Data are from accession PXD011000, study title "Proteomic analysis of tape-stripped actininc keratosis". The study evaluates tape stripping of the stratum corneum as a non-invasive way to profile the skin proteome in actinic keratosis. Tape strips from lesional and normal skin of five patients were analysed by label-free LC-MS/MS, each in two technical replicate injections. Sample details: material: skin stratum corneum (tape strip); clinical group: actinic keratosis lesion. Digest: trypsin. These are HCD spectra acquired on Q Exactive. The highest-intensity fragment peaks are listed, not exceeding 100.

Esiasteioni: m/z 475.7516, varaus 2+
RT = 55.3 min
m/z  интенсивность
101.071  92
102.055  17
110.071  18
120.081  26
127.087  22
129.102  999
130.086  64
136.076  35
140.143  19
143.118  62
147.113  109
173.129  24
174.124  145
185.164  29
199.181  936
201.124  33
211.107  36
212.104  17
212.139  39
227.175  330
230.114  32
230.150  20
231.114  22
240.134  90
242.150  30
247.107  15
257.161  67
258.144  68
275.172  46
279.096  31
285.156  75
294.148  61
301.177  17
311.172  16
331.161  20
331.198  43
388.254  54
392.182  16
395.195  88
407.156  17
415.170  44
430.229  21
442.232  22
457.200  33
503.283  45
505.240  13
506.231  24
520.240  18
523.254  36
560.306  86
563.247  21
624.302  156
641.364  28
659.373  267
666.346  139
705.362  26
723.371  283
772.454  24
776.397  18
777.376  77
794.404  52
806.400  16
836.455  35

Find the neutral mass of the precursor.
Take the m/z, subtract 1.00728, multiply what remains by 2, and you get 949.489 Da.

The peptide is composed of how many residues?
Peptide length = 7 residues.

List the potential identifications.
1) [Carbamidomethyl]-VQYDLQK (prob. 90%)

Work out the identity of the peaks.
101.07,imm Q
129.10,a1
130.09,y1-NH3
136.08,imm Y
147.11,y1
257.16,a2
258.14,y2-NH3
275.17,y2
285.16,b2
388.25,y3
392.18,int YDL
407.16,int QYD
503.28,y4
520.24,int QYDL
563.25,b4
666.35,y5
776.40,y6-H2O
777.38,y6-NH3
794.40,y6

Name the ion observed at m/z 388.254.
That peak, m/z 388.254, is y3: the last 3 residues (LQK), charge 1+.

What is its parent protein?
Desmoplakin (DSP, P15924), residues 1510 to 1516.

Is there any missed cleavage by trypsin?
Missed cleavages: none.

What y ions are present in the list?
y1, y2, y3, y4, y5 and y6.